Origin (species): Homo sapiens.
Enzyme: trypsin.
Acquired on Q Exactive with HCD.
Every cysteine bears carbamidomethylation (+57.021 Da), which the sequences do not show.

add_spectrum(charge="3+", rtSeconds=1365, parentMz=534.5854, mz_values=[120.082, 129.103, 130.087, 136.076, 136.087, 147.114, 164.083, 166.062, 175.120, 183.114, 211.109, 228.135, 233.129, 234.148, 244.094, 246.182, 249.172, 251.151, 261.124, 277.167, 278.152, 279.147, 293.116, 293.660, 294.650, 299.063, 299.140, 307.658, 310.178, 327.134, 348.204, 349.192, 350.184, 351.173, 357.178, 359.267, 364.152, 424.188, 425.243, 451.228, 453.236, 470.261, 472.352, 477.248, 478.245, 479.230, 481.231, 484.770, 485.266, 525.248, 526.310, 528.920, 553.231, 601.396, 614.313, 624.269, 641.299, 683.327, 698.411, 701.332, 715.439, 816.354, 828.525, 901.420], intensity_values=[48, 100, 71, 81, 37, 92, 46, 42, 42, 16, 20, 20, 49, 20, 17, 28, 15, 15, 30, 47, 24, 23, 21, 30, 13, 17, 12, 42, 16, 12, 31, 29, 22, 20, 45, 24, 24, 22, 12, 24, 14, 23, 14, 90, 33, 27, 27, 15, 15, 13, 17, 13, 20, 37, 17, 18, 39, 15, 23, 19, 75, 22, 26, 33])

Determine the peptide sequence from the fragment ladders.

Since the precursor at m/z 534.5854 has charge 3+, its neutral mass is 1600.734 Da.

y ions read from the C-terminal end; the starting point is water plus a proton (19.018):
y1 147.114: +128.096 = K
y2 278.152: +131.038 = M
y3 349.192: +71.040 = A
y5 641.299: +292.107 = a gap (could be E + Y, in either order)
y7 901.420: +260.121 = a gap (could be L/I + M(+15.99), or P + Y, in either order)
How far from the last y ion to MH+? 700.32 = an unresolved gap

b-ion series, N-terminus onward, starting at 1.007 (a proton):
b1 164.083: +163.076 = tentatively Y
b2 277.167: +113.084 = L/I
b3 348.204: +71.037 = A
b4 477.248: +129.044 = E
b5 614.313: +137.065 = H
b6 701.332: +87.019 = S

Together the steps give <gap 163.076>LAEHS<gap 260.121><gap 292.107>AMK, with each open stretch written as its mass. L stands for leucine or isoleucine, which have the same mass.

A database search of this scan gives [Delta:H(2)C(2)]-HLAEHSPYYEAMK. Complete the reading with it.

163.076 = [Delta:H(2)C(2)]-H (calculated 163.075)
260.121 = PY (calculated 260.116)
292.107 = YE (calculated 292.106)
Total: 1600.734 Da calculated, 1600.734 Da from the precursor.

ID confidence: fairly confident, 85%
Interpreted peaks: 147.114 (y1+); 278.152 (y2+); 349.192 (y3+); 641.299 (y5+); 901.420 (y7+); 164.083 (b1+); 277.167 (b2+); 348.204 (b3+); 477.248 (b4+); 614.313 (b5+); 307.658 (b5++); 701.332 (b6+); 351.173 (b6++); 481.231 (b8++); 129.103 (y1-H2O+); 130.087 (y1-NH3+); 624.269 (y5-NH3+); 683.327 (b6-H2O+); 136.087 (a1+); 249.172 (a2+); 233.129 (int(PY-CO)); 261.124 (int(PY)); 293.116 (int(YE)); 299.140 (int(YY-CO)); 327.134 (int(YY)); 364.152 (int(YEA)); 424.188 (int(PYY)); 553.231 (int(PYYE)); 136.076 (Imm-Y)